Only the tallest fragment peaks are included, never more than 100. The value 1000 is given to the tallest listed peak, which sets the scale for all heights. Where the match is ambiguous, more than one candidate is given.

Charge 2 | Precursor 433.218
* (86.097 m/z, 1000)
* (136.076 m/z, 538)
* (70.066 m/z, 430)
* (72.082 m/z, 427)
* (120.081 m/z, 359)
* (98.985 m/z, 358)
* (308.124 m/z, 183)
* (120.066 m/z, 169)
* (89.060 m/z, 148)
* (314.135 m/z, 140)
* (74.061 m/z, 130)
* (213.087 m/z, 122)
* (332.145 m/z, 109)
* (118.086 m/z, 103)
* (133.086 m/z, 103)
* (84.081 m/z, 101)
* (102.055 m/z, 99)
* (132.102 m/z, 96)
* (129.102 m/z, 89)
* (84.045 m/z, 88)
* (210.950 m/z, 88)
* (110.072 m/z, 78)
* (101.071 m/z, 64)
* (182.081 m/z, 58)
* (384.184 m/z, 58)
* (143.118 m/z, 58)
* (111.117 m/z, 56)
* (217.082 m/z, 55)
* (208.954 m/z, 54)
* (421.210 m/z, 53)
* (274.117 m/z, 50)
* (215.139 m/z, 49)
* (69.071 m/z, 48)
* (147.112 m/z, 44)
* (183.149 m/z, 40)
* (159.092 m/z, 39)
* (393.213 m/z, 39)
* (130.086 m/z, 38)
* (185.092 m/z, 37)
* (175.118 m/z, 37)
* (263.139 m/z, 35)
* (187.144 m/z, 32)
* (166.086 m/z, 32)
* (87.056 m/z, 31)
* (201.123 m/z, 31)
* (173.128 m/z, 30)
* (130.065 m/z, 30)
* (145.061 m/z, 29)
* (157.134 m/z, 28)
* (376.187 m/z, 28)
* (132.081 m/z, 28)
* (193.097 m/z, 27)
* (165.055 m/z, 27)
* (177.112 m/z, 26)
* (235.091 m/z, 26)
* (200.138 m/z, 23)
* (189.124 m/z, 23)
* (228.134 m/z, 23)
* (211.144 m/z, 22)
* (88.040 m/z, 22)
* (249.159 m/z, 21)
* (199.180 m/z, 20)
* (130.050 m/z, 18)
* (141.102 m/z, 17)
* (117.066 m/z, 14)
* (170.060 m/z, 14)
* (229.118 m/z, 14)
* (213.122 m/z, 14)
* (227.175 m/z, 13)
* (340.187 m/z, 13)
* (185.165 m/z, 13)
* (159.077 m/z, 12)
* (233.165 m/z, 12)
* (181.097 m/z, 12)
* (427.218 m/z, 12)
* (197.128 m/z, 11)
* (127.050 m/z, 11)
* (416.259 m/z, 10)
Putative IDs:
* SGYLLPDT (prob. 0.98)
Elemental formula: C39H60N8O14
Matched intensity: 50%
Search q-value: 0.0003
Source protein: Endoplasmin (Hsp90b1, P08113)
Protein positions: 725-732
Protein's organism: Mus musculus
Residues whose order the peaks leave open: S1-G2
Labelled peaks:
| m/z | ion |
|---|---|
| 70.07 | imm. P |
| 74.06 | imm. T |
| 86.10 | imm. L/I |
| 88.04 | imm. D |
| 102.06 | y1-H2O |
| 117.07 | a2 |
| 120.07 | y1 |
| 127.05 | b2-H2O |
| 136.08 | imm. Y |
| 145.06 | b2 |
| 183.15 | int. LP-CO |
| 185.09 | int. PD-CO |
| 199.18 | int. LL-CO |
| 211.14 | int. LP |
| 213.09 | int. PD |
| 217.08 | y2-H2O |
| 227.18 | int. LL |
| 235.09 | y2 |
| 308.12 | b3 |
| 314.14 | y3-H2O |
| 332.15 | y3 |
| 393.21 | a4 |
| 421.21 | b4 |
| 427.22 | y4-H2O |

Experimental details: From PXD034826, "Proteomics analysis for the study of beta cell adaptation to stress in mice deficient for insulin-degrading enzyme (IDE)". The biological material was derived from Mus musculus. Conditions of this sample: strain: NOD; material: pancreatic islets. The protein sample was treated with trypsin for digestion. MS/MS acquired on timsTOF. Where isotope peaks gave a fragment's charge, it was converted to its singly charged m/z.